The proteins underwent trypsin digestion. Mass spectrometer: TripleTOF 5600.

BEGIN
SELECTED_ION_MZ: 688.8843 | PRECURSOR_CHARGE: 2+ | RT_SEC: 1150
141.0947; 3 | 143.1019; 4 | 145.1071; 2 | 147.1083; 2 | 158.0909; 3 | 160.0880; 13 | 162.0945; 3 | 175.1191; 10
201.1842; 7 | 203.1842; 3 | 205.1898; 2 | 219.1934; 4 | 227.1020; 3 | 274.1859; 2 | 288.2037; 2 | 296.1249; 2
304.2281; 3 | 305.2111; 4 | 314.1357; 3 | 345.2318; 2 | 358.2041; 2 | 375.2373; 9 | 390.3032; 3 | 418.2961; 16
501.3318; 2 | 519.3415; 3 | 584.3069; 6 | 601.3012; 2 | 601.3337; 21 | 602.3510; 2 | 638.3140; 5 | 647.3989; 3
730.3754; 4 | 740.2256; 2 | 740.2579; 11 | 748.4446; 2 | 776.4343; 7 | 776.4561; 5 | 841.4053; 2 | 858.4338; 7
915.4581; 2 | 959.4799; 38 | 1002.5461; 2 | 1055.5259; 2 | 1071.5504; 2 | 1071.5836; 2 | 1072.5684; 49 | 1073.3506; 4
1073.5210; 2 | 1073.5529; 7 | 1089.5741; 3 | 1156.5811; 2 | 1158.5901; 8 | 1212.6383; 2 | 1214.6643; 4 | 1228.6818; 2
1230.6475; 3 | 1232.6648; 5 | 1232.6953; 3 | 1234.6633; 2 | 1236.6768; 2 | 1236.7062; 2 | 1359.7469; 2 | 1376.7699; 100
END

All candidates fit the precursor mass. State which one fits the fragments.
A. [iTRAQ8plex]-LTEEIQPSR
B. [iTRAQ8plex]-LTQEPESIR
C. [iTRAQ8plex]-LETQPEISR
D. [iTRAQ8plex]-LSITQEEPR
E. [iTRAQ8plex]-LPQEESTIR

Option: B; peptide: [iTRAQ8plex]-LTQEPESIR.

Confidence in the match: secure
Fragment matches: 1376.7699: prec, 959.4799: y8, 601.3337: y5, 418.2961: b1, 175.1191: y1, 375.2373: y3, 858.4338: y7, 584.3069: y5-NH3, 776.4561: b4, 730.3754: y6, 305.2111: intact tag, 1089.5741: b7, 647.3989: b3, 519.3415: b2, 314.1357: internal-PES, 158.0909: y1-NH3, 390.3032: a1, 1071.5504: b7-H2O, 841.4053: y7-NH3, 296.1249: internal-PES-H2O, 358.2041: y3-NH3, 288.2037: y2, 1002.5461: b6, 501.3318: b2-H2O